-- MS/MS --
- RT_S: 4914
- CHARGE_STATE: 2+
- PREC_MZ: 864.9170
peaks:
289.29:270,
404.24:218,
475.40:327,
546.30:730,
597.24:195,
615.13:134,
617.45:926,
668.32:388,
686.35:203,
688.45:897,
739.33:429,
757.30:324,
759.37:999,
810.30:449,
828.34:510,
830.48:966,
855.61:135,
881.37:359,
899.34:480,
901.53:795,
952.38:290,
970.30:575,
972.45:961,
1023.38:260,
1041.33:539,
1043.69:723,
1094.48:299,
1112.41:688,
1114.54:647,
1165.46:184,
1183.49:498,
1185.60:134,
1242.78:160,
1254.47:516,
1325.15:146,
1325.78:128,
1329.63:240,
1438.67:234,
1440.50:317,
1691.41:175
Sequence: GRGLGGDSGAAAAAAAADGGR
How sure: very likely
Other possibilities: none
Formula: C67H113N27O27
Precursor error: -6.1 ppm
Bond coverage: 10 of 20
Neutral mass: 1727.819 Da
Ions assigned: 289.29 -> y3 | 404.24 -> y4 | 475.40 -> y5 | 546.30 -> y6 | 617.45 -> y7 | 688.45 -> y8 | 739.33 -> b9-H2O | 757.30 -> b9 | 759.37 -> y9 | 810.30 -> b10-H2O | 828.34 -> b10 | 830.48 -> y10 | 855.61 -> precursor-H2O 2+ | 881.37 -> b11-H2O | 899.34 -> b11 | 901.53 -> y11 | 952.38 -> b12-H2O | 970.30 -> b12 | 972.45 -> y12 | 1023.38 -> b13-H2O | 1041.33 -> b13 | 1094.48 -> b14-H2O | 1112.41 -> b14 | 1165.46 -> b15-H2O | 1183.49 -> b15 | 1254.47 -> b16 | 1325.78 -> b17 | 1440.50 -> b18

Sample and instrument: Organism of origin: Trichonephila clavipes. Recorded for this sample: material: dragline silk. Enzymatic digestion was performed using trypsin. The peptides were measured on LTQ Orbitrap. Fragment tolerance: 0.5 m/z.